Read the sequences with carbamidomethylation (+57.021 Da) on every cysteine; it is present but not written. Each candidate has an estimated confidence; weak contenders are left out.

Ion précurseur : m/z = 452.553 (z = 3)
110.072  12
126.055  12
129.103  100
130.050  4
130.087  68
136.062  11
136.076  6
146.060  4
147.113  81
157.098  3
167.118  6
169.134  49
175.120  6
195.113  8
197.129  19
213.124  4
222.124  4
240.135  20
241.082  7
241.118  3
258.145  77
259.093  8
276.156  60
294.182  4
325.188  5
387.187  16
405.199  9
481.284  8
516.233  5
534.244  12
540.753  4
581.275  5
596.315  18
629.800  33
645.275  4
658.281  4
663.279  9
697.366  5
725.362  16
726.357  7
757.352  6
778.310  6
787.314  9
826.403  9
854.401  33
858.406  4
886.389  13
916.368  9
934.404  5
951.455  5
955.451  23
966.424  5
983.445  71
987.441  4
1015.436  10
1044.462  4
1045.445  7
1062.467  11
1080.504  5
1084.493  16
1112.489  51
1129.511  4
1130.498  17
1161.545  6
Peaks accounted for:
147.113  y1 +K
276.156  y2 +E
405.199  y3 +E
534.244  y4 +E
663.279  y5 +E
778.310  y6 +D
934.404  y7 +R
1062.467  y8 +Q
1161.545  y9 +V
581.275  y9 2+
629.800  y10 2+ +P
195.113  b2 +PP
294.182  b3 +V
951.455  b8
1080.504  b9 +E
540.753  b9 2+
129.103  y1-H2O
130.087  y1-NH3
258.145  y2-H2O
387.187  y3-H2O
516.233  y4-H2O
645.275  y5-H2O
1044.462  y8-H2O
1045.445  y8-NH3
167.118  a2
169.134  internal PV-CO
197.129  internal PV
241.082  internal EE-H2O
259.093  internal EE
325.188  internal PVQ
596.315  internal PVQRD
725.362  internal PVQRDE
Possible peptides: {"PPVQRDEEEEK": "secure"}
Mods: none
Monoisotopic mass: 1354.6365 Da
Matched intensity: 63%
Protein's organism: Homo sapiens
Measured neutral mass: 1354.637 Da
Order not fixed by the main ion series: none

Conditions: The sample comes from Homo sapiens. Experimental condition: strain: HEK293T; material: cells; method: Q Exactive, data-dependent MS/MS. Peptide fragmentation: HCD.